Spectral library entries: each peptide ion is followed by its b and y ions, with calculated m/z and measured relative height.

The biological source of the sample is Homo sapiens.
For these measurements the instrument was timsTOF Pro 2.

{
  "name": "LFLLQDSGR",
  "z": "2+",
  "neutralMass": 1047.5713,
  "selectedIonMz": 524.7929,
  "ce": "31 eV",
  "data": [[261.160, 75, "b2"], [319.172, 37, "y3"], [374.244, 42, "b3"], [434.199, 34, "y4"], [562.258, 57, "y5"], [675.342, 91, "y6"], [730.413, 18, "b6"], [788.426, 100, "y7"], [935.495, 17, "y8"]]
}

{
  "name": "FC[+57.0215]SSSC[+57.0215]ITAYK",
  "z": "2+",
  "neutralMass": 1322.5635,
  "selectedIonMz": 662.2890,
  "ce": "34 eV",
  "data": [[308.106, 76, "b2"], [310.176, 89, "y2"], [395.138, 89, "b3"], [482.261, 70, "y4"], [595.345, 77, "y5"], [755.376, 34, "y6"], [842.408, 85, "y7"], [929.440, 48, "y8"], [1016.472, 100, "y9"], [1176.502, 43, "y10"], [1177.465, 47, "b10"]]
}

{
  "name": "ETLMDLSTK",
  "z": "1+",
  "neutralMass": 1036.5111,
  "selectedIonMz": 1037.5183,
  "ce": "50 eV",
  "data": [[248.160, 63, "y2"], [335.193, 50, "y3"], [448.277, 40, "y4"], [563.304, 61, "y5"], [590.249, 55, "b5"], [694.344, 100, "y6"], [703.333, 68, "b6"], [790.365, 86, "b7"], [807.428, 53, "y7"]]
}

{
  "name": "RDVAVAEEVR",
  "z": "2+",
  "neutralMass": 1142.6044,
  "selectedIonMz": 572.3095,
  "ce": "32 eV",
  "data": [[442.241, 81, "b4"], [541.309, 49, "b5"], [603.310, 46, "y5"], [612.346, 94, "b6"], [702.378, 41, "y6"], [741.389, 57, "b7"], [773.415, 53, "y7"], [870.432, 64, "b8"], [872.484, 100, "y8"], [969.500, 35, "b9"], [987.511, 52, "y9"]]
}

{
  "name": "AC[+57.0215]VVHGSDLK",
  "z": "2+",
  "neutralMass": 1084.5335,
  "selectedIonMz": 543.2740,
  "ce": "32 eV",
  "data": [[260.197, 23, "y2"], [331.143, 36, "b3"], [462.256, 14, "y4"], [519.277, 61, "y5"], [567.271, 25, "b5"], [624.292, 17, "b6"], [656.336, 59, "y6"], [755.405, 21, "y7"], [826.351, 56, "b8"], [854.473, 100, "y8"], [939.435, 14, "b9"]]
}

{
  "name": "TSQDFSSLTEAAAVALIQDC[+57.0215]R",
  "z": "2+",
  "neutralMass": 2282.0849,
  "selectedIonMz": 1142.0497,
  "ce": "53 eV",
  "data": [[317.146, 92, "b3"], [432.173, 72, "b4"], [450.177, 79, "y3"], [578.235, 58, "y4"], [579.241, 61, "b5"], [666.273, 64, "b6"], [691.319, 100, "y5"], [804.403, 42, "y6"], [875.440, 34, "y7"], [967.437, 54, "b9"], [974.509, 60, "y8"], [1045.546, 92, "y9"], [1116.583, 73, "y10"], [1167.516, 70, "b11"], [1187.620, 33, "y11"], [1592.780, 53, "b16"]]
}

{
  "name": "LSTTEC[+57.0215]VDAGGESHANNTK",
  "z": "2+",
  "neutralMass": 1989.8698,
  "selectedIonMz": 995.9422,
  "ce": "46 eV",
  "data": [[476.246, 56, "y4"], [684.342, 92, "y6"], [771.374, 96, "y7"], [791.360, 60, "b7"], [900.417, 52, "y8"], [906.387, 60, "b8"], [957.438, 57, "y9"], [977.424, 100, "b9"], [1014.460, 43, "y10"], [1200.524, 75, "y12"], [1459.623, 51, "y14"]]
}

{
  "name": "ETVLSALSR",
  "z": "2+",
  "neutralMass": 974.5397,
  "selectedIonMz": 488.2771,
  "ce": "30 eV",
  "data": [[262.151, 47, "y2"], [375.235, 35, "y3"], [446.272, 60, "y4"], [533.304, 94, "y5"], [646.388, 100, "y6"], [745.457, 66, "y7"], [846.504, 27, "y8"]]
}

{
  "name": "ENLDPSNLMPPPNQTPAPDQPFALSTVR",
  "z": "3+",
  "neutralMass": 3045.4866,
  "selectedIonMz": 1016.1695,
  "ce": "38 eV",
  "data": [[462.267, 21, "y4"], [472.204, 38, "b4"], [569.257, 13, "b5"], [615.828, 33, "y11++"], [646.388, 18, "y6"], [656.289, 25, "b6"], [699.872, 100, "y13++"], [750.396, 10, "y14++"], [770.332, 24, "b7"], [793.457, 24, "y7"], [814.426, 24, "y15++"], [883.416, 42, "b8"], [890.509, 29, "y8"], [919.973, 33, "y17++"], [968.500, 43, "y18++"], [1014.456, 63, "b9"], [1017.026, 70, "y19++"], [1018.568, 32, "y9"], [1082.546, 27, "y20++"], [1111.509, 27, "b10"], [1230.648, 26, "y11"], [1288.152, 38, "y24++"], [1398.738, 15, "y13"], [1648.764, 16, "b15"]]
}